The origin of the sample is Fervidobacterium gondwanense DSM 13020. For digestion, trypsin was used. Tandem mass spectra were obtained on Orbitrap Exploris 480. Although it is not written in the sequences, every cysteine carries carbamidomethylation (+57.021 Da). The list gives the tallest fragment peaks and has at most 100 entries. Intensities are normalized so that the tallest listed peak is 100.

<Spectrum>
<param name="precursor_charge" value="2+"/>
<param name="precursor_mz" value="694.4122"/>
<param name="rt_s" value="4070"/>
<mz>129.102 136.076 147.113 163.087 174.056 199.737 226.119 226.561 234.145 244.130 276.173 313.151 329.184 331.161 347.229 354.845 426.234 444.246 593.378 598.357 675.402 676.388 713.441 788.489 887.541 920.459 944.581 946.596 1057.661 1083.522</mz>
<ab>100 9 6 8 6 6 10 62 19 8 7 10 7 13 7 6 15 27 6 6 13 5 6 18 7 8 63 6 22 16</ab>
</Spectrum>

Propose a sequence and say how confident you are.
SDKIGVITNLLSK (confidence 99%)

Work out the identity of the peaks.
y(1)-H2O 129.102; y(1) 147.113; y(2) 234.145; DK internal 244.130; b(3)-H2O 313.151; ITN internal 329.184; b(3) 331.161; y(3) 347.229; b(4)-H2O 426.234; b(4) 444.246; y(11)(2+) 593.378; y(6) 675.402; y(7) 788.489; y(9) 944.581; y(10) 1057.661